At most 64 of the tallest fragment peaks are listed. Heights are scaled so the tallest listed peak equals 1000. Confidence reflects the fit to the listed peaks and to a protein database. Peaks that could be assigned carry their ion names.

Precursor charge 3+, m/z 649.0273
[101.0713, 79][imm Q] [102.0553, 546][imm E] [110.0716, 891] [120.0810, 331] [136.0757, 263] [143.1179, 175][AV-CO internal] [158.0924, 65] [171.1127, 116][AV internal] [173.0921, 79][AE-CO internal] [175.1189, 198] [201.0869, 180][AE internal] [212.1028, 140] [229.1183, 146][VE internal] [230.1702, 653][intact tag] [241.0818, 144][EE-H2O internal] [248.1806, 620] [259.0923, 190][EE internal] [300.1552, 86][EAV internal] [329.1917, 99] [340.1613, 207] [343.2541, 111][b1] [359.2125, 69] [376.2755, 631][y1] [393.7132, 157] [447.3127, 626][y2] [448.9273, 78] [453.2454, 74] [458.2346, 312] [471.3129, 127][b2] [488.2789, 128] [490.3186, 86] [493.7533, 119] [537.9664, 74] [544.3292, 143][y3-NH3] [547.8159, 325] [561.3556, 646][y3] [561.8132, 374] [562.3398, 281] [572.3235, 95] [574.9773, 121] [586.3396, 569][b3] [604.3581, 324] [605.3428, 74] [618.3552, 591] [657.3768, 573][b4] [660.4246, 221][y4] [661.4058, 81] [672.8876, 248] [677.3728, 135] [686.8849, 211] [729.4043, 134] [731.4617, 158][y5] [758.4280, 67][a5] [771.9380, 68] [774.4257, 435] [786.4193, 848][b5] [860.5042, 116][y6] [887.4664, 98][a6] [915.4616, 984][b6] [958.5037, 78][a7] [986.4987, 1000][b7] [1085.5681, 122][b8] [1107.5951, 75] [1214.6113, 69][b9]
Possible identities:
1. [+229.1629]-LQDAEEAVEAVNAK[+229.1629]: 99%
Modifications: a TMT 6/10/11-plex tag on the N-terminus and a TMT 6/10/11-plex tag on K14
Formula: C78[13C]8H143N19[15N]2O29
Intensity explained: 56%
Cleavages seen: 13 of 13
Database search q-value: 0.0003
Precursor neutral mass: 1944.060 Da
Order taken from the database: none

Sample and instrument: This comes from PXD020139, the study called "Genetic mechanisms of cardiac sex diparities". organism=Mus musculus. The sample: material: heart; mixed conditions: sexes and strains or genotypes in one TMT set; fraction: 3. The proteins had been digested by trypsin. Recorded with HCD fragmentation (instrument: Q Exactive HF).